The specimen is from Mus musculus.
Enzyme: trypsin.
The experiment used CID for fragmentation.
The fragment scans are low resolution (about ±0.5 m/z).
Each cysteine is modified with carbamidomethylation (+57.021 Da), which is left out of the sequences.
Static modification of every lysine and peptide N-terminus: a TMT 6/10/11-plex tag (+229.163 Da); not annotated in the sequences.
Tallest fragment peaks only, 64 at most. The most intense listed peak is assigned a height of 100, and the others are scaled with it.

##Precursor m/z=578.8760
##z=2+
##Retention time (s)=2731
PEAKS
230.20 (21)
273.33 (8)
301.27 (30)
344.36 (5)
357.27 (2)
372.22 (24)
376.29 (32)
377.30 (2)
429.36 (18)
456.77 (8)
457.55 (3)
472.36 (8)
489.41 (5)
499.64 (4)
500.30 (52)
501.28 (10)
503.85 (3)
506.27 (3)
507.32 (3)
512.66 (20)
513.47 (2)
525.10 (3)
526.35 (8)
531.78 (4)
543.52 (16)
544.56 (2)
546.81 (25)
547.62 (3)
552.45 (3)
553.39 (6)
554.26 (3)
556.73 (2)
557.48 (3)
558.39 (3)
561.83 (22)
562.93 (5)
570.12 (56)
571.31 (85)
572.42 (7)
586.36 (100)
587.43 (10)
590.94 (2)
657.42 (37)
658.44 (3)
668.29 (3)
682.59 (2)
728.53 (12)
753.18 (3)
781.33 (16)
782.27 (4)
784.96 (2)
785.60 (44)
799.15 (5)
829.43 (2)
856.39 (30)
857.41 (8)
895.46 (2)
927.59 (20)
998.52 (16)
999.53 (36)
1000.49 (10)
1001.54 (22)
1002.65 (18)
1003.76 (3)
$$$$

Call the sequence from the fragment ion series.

The precursor ion (m/z 578.8760, charge 2+) has a neutral mass of 1155.737 Da.

y ladder as read from the C-terminus, with water plus a proton (19.018) as the base:
y1 376.29: +357.27 = K(+229.16)
y2 489.41: +113.12 = L/I
y3 586.36: +96.95 = P
y4 657.42: +71.06 = A
y5 728.53: +71.11 = A
y6 785.60: +57.07 = G
y7 856.39: +70.79 = A
Difference between MH+ and the last y ion: 300.35 = A with the terminal +229.16

b fragments, read from the N-terminus, starting with one proton (1.007):
b1 301.27: +300.26 = A with the terminal +229.16
b2 372.22: +70.95 = A
b 500.30: +128.08 = perhaps Q, or A + G (order unknown)
b 571.31: +71.01 = A
b 668.29: +96.98 = P
b 781.33: +113.04 = L/I
Subtract the last b ion from the whole peptide (MH+, less water): 357.40 = K(+229.16)

Answer: the peptide is AAGAAPLK, with calculated mass 1155.738 Da. The ladders do not distinguish L from I.

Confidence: 99%
Fragment assignments: a1 at 273.33; b1 at 301.27; a2 at 344.36; b2 at 372.22; y1 at 376.29; y1 iso1 at 377.30; y2-NH3 at 472.36; y2 at 489.41; b4 at 500.30; b4 iso1 at 501.28; b5-H2O at 553.39; b5-H2O iso1 at 554.26; p-H2O²⁺ at 570.12; b5 at 571.31; b5 iso1 at 572.42; y3 at 586.36; y3 iso1 at 587.43; y4 at 657.42; y4 iso1 at 658.44; b6 at 668.29; y5 at 728.53; b7 at 781.33; b7 iso1 at 782.27; y6 at 785.60; y7 at 856.39; y7 iso1 at 857.41